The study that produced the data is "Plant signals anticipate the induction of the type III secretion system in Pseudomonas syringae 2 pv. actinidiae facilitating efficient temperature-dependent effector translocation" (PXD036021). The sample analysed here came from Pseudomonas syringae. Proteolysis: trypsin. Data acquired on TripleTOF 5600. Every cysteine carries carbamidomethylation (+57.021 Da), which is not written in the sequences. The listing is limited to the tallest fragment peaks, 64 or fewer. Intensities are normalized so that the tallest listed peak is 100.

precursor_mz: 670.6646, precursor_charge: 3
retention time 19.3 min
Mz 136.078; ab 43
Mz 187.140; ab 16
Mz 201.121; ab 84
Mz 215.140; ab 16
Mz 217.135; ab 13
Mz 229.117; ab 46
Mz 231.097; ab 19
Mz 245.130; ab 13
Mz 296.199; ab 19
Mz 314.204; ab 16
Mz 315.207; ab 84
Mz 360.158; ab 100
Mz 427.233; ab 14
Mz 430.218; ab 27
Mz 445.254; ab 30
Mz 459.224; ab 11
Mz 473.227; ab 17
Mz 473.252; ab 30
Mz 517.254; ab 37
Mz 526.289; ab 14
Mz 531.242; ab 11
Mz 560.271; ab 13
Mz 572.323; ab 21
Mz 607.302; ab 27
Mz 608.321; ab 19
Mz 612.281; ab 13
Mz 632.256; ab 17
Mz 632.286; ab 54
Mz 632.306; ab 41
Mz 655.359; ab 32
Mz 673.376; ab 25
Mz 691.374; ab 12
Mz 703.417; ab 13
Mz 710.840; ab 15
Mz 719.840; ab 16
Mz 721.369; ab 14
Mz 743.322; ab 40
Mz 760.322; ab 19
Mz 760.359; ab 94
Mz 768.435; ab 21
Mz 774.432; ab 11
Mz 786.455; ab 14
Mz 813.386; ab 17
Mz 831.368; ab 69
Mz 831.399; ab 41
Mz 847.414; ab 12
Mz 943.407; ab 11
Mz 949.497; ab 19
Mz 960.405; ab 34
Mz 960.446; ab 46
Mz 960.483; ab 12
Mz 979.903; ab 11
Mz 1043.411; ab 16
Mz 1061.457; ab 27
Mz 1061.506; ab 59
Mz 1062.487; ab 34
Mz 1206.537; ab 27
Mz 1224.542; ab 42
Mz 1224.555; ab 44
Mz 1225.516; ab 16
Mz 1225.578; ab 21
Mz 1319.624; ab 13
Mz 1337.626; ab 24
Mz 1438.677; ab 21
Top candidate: DLMLVTLYTEAQDSDPAK
Match probability: 99%
Modified residues: none
Formula: C87H140N20O32S
Mass error: +2.8 ppm
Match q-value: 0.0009
Observed mass: 2008.972 Da
Peaks accounted for:
360.16 → b3
760.36 → y7
201.12 → a2
315.21 → y3
632.29 → y6
229.12 → b2
136.08 → imm(Y)
1224.54 → y11
831.40 → y8
743.32 → y7-NH3
517.25 → y5
655.36 → b6-H2O
473.25 → b4
1061.46 → y10
1206.54 → y11-H2O
1337.63 → y12
768.44 → b7-H2O
1438.68 → y13
949.50 → b8
231.10 → internal-TE
813.39 → y8-H2O
719.84 → y13++
215.14 → internal-TL
710.84 → y13-H2O++
786.46 → b7
245.13 → internal-LM
1319.62 → y12-H2O
217.14 → internal-LM-CO
943.41 → y9-NH3
531.24 → y10++